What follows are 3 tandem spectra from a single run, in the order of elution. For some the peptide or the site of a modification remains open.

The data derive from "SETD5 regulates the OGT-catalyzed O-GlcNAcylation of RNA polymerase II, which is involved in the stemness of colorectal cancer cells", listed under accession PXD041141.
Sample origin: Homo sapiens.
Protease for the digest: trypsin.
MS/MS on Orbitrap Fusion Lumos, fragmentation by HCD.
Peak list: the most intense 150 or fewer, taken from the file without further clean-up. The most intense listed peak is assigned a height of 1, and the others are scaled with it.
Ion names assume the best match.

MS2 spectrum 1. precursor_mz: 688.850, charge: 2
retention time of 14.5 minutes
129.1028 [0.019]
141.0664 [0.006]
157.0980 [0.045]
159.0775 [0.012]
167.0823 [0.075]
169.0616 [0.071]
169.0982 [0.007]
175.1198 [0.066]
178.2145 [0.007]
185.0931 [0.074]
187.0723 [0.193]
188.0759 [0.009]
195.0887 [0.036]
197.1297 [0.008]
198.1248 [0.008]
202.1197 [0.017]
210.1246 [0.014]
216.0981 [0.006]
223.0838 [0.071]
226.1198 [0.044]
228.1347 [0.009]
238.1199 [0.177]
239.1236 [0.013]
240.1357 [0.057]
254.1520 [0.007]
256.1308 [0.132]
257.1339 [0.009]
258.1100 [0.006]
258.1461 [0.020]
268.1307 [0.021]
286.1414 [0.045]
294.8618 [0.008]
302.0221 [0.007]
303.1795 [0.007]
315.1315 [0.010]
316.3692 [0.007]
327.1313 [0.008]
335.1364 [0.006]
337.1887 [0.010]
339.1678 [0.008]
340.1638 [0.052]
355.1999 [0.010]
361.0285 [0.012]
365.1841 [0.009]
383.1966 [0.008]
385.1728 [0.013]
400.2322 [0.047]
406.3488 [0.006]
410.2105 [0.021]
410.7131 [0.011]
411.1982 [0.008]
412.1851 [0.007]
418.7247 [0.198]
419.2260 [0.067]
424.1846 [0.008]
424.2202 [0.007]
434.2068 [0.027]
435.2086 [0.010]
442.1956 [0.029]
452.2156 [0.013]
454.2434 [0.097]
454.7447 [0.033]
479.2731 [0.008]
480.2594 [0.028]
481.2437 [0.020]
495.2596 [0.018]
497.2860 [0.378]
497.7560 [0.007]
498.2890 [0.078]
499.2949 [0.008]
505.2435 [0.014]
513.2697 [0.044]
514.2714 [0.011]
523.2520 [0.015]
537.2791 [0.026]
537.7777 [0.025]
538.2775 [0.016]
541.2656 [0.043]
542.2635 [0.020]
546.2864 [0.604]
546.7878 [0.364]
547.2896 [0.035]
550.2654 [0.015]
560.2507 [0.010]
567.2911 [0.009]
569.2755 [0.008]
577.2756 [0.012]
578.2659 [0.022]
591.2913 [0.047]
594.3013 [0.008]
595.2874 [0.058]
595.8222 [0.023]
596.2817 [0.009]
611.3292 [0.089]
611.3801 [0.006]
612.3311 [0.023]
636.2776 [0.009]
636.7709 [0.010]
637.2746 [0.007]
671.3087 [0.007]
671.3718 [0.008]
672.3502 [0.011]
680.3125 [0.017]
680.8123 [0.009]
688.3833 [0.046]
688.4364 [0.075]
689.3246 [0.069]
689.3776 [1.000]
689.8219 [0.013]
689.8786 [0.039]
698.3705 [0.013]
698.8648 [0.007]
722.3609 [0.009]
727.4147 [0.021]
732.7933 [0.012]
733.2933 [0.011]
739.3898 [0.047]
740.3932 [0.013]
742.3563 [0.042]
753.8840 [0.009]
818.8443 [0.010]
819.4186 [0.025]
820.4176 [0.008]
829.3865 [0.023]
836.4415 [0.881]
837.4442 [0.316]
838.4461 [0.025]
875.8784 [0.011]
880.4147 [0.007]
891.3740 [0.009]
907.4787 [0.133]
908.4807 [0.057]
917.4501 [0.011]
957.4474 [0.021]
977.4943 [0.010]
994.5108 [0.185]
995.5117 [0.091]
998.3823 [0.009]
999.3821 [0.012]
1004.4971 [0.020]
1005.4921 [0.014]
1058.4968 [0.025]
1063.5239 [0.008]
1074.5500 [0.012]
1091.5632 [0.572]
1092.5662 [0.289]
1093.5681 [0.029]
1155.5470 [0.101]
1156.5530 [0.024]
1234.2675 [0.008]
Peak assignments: y1 +R = 175.1198 | y2 +Q = 303.1795 | y3 +P = 400.2322 | y4 +P = 497.2860 | y5 +N = 611.3292 | y6 +Q = 739.3898 | y7 +P = 836.4415 | y7++ = 418.7247 | y8 +A = 907.4787 | y8++ = 454.2434 | y9 +S = 994.5108 | y9++ = 497.7560 | y10 +P = 1091.5632 | y10++ = 546.2864 | y11++ +V = 595.8222 | b2 +EG = 187.0723 | b3 +V = 286.1414 | b4 +P = 383.1966 | b6 +SA = 541.2656 | b9 +PQN = 880.4147 | y4-H2O = 479.2731 | y4-NH3 = 480.2594 | y5-NH3 = 594.3013 | y6-NH3 = 722.3609 | y7-NH3 = 819.4186 | y7-NH3++ = 410.2105 | y9-NH3 = 977.4943 | y10-H2O++ = 537.2791 | b2-H2O = 169.0616 | b3-H2O = 268.1307 | b4-H2O = 365.1841 | b5-H2O = 452.2156 | b6-H2O = 523.2520 | a2 = 159.0775 | a3 = 258.1461 | a4 = 355.1999 | a6 = 513.2697 | internal GV-CO = 129.1028 | internal GV = 157.0980 | internal PS-H2O = 167.0823 | internal AP = 169.0982 | internal PS = 185.0931 | internal VP = 197.1297 | internal PQ-CO = 198.1248 | internal PQ = 226.1198 | internal PSA-H2O = 238.1199 | internal GVP = 254.1520 | internal PSA = 256.1308 | internal PQN = 340.1638 | internal APQN = 411.1982 | internal PSAPQ = 481.2437 | internal PSAPQN = 595.2874 | b2 iso1 = 188.0759 | internal PSA-H2O iso1 = 239.1236 | internal PSA iso1 = 257.1339 | y7-NH3++ iso1 = 410.7131 | y7++ iso1 = 419.2260 | y8++ iso1 = 454.7447 | y4 iso1 = 498.2890 | y4 iso2 = 499.2949 | a6 iso1 = 514.2714 | y10-H2O++ iso1 = 537.7777 | y10-H2O++ iso2 = 538.2775 | y10++ iso1 = 546.7878 | y10++ iso2 = 547.2896 | y5 iso1 = 612.3311 | y6 iso1 = 740.3932 | y7-NH3 iso1 = 820.4176 | y7 iso1 = 837.4442 | y7 iso2 = 838.4461 | y8 iso1 = 908.4807 | y9 iso1 = 995.5117 | y10 iso1 = 1092.5662 | y10 iso2 = 1093.5681
Suggested sequence: EGVPSAPQNPPQR
Assignment confidence: 99%
Intensity explained: 73%; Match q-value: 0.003; Peptide ends: one end was not made by the enzyme

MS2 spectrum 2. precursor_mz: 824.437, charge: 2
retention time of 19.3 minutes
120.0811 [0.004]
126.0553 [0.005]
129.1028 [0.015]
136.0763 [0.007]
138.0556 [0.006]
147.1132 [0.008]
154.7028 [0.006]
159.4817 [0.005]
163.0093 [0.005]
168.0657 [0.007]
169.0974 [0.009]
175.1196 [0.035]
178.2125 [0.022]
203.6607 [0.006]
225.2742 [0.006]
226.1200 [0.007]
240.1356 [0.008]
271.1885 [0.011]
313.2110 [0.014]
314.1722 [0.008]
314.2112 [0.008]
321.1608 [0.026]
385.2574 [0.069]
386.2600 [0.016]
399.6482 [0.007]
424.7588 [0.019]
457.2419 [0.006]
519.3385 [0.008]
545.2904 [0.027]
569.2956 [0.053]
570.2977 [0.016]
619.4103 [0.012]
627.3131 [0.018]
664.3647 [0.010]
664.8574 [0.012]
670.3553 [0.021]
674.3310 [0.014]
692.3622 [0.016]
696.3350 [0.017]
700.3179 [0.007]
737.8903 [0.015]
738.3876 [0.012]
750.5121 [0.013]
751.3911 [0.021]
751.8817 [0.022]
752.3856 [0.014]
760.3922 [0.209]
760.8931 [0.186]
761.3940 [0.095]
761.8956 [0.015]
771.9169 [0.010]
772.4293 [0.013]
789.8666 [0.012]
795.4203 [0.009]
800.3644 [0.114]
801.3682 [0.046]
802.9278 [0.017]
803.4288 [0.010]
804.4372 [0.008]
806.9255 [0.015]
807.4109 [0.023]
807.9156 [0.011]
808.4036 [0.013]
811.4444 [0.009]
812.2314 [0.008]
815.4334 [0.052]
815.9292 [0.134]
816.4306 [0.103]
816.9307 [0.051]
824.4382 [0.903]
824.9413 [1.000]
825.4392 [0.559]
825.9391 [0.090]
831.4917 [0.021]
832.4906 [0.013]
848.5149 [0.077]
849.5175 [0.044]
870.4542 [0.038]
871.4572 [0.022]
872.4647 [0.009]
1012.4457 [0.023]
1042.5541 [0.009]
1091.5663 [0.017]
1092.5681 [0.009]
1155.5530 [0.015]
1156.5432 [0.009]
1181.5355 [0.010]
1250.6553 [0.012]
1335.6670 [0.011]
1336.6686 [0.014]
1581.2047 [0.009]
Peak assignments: y1 +K = 147.1132 | y2 +C(pam) = 321.1608 | y7 = 800.3644 | y9 +PD = 1012.4457 | y12 +PLL = 1335.6670 | b2 +RR = 313.2110 | b7 = 848.5149 | b7++ = 424.7588 | b12++ = 664.3647 | b13++ +C(pam) = 751.3911 | y1-H2O = 129.1028 | b5-NH3 = 619.4103 | b7-NH3 = 831.4917 | precursor-H2O++ = 815.4334 | precursor-NH3++ = 815.9292 | precursor++ = 824.4382 | Imm-F = 120.0811 | y7 iso1 = 801.3682 | precursor-NH3++ iso1 = 816.4306 | precursor-NH3++ iso2 = 816.9307 | precursor++ iso1 = 824.9413 | precursor++ iso2 = 825.4392 | precursor++ iso3 = 825.9391 | b7-NH3 iso1 = 832.4906 | b7 iso1 = 849.5175 | y12 iso1 = 1336.6686
Suggested sequence: RRPLLPDGTFSSC(pam)K
Assignment confidence: 40%
Not ruled out: anything else (confidence 60%)

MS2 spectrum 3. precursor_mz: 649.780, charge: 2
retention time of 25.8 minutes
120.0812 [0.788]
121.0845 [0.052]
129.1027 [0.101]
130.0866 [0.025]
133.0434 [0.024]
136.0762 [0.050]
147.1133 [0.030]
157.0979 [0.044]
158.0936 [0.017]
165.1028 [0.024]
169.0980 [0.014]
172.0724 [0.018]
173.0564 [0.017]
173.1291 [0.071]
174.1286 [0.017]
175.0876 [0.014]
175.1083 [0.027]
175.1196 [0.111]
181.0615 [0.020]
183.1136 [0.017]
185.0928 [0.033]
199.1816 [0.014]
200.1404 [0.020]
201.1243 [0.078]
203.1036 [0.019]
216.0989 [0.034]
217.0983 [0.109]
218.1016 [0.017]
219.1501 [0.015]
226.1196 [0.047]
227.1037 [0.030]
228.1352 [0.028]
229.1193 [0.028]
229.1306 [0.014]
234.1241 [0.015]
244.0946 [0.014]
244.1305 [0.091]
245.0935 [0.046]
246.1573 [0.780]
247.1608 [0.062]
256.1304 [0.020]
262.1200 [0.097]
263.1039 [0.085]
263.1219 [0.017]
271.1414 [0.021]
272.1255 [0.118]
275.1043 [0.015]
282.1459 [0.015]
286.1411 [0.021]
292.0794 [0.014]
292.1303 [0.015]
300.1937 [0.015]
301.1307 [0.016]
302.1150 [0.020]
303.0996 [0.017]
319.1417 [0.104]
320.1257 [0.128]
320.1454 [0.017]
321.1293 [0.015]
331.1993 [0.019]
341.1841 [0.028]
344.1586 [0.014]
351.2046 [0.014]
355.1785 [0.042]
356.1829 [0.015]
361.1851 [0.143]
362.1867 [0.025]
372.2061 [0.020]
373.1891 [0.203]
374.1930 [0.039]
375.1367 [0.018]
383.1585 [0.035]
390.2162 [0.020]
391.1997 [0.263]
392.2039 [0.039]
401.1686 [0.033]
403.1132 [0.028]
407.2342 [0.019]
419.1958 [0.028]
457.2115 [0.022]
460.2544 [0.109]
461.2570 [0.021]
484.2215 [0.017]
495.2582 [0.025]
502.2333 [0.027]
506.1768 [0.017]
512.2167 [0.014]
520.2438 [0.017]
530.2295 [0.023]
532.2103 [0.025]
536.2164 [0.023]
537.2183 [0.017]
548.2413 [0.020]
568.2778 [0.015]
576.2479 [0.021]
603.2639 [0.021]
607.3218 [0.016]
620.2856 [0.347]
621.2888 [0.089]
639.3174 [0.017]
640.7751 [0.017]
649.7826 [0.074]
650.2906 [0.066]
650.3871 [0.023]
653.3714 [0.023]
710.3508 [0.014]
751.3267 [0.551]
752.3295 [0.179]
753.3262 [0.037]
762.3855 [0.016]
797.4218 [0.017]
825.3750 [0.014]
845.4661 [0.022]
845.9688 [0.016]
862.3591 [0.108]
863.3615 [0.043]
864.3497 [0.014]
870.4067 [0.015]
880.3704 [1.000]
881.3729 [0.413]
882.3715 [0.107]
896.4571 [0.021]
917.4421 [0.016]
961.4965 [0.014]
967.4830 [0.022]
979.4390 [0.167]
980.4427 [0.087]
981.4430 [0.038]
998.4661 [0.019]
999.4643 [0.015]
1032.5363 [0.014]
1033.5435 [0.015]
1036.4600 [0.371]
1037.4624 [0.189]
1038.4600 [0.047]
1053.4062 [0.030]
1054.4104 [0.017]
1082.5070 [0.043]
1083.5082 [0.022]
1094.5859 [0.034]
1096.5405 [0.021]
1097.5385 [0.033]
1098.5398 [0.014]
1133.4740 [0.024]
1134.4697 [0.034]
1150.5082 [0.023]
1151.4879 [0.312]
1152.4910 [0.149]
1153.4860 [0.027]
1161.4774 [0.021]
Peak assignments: y1 +R = 175.1196 | y2 +A = 246.1573 | y3 +D = 361.1851 | y4 +V = 460.2544 | y5 +C(cam) = 620.2856 | y6 +M = 751.3267 | y7 +E = 880.3704 | y8 +V = 979.4390 | y9 +G = 1036.4600 | y10 +N(deam) = 1151.4879 | y10++ = 576.2479 | b2 +FN(deam) = 263.1039 | b3 +G = 320.1257 | b4 +V = 419.1958 | b5 +E = 548.2413 | b9 = 1053.4062 | y1-NH3 = 158.0936 | y2-NH3 = 229.1306 | y3-NH3 = 344.1586 | y5-NH3 = 603.2639 | y7-H2O = 862.3591 | y10-H2O = 1133.4740 | y10-NH3 = 1134.4697 | b2-H2O = 245.0935 | b3-H2O = 302.1150 | b3-NH3 = 303.0996 | b5-H2O = 530.2295 | a3 = 292.1303 | a4 = 391.1997 | a5 = 520.2438 | precursor-H2O++ = 640.7751 | precursor++ = 649.7826 | internal GV-CO = 129.1027 | internal GV = 157.0979 | internal N(deam)G = 173.0564 | internal VE-CO = 201.1243 | internal VE = 229.1193 | internal N(deam)GV = 272.1255 | internal GVE = 286.1411 | internal MC(cam) = 292.0794 | internal C(cam)VD = 375.1367 | internal N(deam)GVE = 401.1686 | internal MC(cam)VD = 506.1768 | Imm-F = 120.0812 | Imm-C(cam) = 133.0434 | Imm-F iso1 = 121.0845 | y2 iso1 = 247.1608 | b3 iso1 = 321.1293 | y3 iso1 = 362.1867 | a4 iso1 = 392.2039 | y4 iso1 = 461.2570 | y5 iso1 = 621.2888 | y6 iso1 = 752.3295 | y6 iso2 = 753.3262 | y7-H2O iso1 = 863.3615 | y7 iso1 = 881.3729 | y7 iso2 = 882.3715 | y8 iso1 = 980.4427 | y8 iso2 = 981.4430 | y9 iso1 = 1037.4624 | y9 iso2 = 1038.4600 | b9 iso1 = 1054.4104 | y10 iso1 = 1152.4910 | y10 iso2 = 1153.4860
Suggested sequence: FN(deam)GVEMC(cam)VDAR
Assignment confidence: 99%
Intensity explained: 76%; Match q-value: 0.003